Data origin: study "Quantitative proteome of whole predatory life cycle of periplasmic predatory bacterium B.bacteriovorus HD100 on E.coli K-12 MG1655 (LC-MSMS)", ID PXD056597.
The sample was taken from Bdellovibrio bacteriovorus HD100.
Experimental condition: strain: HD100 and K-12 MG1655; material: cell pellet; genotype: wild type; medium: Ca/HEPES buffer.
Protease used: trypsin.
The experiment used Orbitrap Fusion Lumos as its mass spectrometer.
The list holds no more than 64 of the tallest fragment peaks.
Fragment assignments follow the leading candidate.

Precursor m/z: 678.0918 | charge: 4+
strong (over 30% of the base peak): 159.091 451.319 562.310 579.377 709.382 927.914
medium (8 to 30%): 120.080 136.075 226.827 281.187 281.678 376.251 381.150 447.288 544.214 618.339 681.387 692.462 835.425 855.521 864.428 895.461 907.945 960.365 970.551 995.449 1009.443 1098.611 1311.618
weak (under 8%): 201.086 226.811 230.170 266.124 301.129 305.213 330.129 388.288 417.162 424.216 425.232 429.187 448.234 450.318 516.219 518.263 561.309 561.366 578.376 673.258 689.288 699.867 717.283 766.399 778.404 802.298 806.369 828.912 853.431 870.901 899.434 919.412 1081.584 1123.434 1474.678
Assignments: {"y1": 451.32, "y2": 579.38, "y3": 692.46, "y4": 855.52, "y5": 970.55, "y6": 1098.61, "y7^2": 618.34, "y8^2": 699.87, "y10^2": 828.91, "y11^2": 864.43, "y12^2": 907.95, "b1": 376.25, "b2": 447.29, "b3": 562.31, "b4": 709.38, "b5": 895.46, "b9": 1311.62, "b10": 1474.68, "b11^2": 806.37, "b13^2": 927.91, "b14^2": 1009.44, "y2-18": 561.37, "y2-17^2": 281.68, "y6-17": 1081.58, "y12-17^2": 899.43, "a4": 681.39, "internal AE": 201.09, "internal HQ": 266.12, "internal YH": 301.13, "internal AEE": 330.13, "internal HQD": 381.15, "internal SAEE": 417.16, "internal YHQ": 429.19, "internal YHQD": 544.21, "imm(F)": 120.08, "imm(Y)": 136.08, "imm(W)": 159.09, "whole tag": 305.21}
Proposed sequence: (+304.21)-AADFWSAEEYHQDYLQK(+304.21) (0.99)
Modifications: a TMTpro tag on the N-terminus and a TMTpro tag on K17
Molecular formula: C112[13C]14H179N25[15N]4O37
Calculated monoisotopic mass: 2708.3368 Da
Intensity explained: 82%
Protein's organism: Bdellovibrio bacteriovorus
Residues the ladder does not order: none